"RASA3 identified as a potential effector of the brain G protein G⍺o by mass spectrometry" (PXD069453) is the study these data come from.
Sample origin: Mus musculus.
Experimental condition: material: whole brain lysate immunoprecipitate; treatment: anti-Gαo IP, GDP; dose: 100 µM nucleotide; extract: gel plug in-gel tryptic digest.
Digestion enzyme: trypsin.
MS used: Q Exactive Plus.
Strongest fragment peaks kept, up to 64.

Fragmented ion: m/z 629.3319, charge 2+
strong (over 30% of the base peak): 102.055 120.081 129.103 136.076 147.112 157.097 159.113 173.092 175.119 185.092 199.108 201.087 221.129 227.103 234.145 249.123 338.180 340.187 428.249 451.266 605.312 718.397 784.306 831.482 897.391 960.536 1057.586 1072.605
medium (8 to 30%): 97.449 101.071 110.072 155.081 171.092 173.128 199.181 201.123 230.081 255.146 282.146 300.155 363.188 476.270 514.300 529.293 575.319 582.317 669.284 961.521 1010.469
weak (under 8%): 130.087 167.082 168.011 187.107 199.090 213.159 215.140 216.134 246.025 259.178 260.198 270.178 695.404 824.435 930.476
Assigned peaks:
E immonium: 102.055
y1-H2O: 129.103
y1-NH3: 130.087
y1: 147.112
a2: 173.092
b2: 201.087
y2-H2O: 216.134
y2: 234.145
internal PEI: 340.187
y3: 363.188
y4: 476.270
y9²⁺: 529.293
internal PEILE: 582.317
y5: 605.312
y6: 718.397
y7: 831.482
y8: 960.536
y9: 1057.586
Proposed sequence: AEPEILELESK
Confidence in the match: secure, 99%
Modifications: none; Molecular formula: C55H92N12O21; Calculated monoisotopic mass: 1256.6500 Da; Cleavages seen: 9 of 10; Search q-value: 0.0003; Protein: A-kinase anchor protein 12 (Akap12, Q9WTQ5); Residues: 1495-1505; Measured neutral mass: 1256.649 Da; Residues the ladder does not order: A1-E2